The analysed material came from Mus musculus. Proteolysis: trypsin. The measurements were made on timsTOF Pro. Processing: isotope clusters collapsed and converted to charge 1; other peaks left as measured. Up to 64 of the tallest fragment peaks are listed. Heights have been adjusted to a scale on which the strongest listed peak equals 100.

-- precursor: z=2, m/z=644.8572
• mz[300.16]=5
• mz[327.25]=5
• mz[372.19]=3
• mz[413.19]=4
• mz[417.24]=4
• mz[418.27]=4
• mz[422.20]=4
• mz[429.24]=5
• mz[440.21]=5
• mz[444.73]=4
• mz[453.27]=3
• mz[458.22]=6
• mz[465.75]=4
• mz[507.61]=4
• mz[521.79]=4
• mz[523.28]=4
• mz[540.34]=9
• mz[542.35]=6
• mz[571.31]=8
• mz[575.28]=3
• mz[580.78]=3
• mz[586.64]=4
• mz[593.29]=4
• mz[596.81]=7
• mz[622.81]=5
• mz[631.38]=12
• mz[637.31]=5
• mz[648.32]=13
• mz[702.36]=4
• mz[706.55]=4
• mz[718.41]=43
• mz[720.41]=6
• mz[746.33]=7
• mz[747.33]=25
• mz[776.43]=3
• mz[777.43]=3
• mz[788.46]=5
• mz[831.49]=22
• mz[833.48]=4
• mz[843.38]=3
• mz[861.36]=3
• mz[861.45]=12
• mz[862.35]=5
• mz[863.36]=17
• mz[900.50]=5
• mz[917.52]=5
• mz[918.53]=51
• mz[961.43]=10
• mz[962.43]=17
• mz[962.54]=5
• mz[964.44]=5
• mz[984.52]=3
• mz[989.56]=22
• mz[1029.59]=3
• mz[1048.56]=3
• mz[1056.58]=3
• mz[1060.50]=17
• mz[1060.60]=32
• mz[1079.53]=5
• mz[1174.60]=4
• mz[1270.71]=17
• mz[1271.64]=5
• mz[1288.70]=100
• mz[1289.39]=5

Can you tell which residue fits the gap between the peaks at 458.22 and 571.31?
Measured gap 113.09 versus residue mass 113.08: a match to leucine or isoleucine (L/I).

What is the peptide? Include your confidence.
EVAASISK(hib)ELR
Certainty: 90%

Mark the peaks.
300.16: b3
417.24: y3
440.21: b5-H2O
458.22: b5
571.31: b6
631.38: y4
718.41: y5
831.49: y6
918.53: y7
989.56: y8
1060.60: y9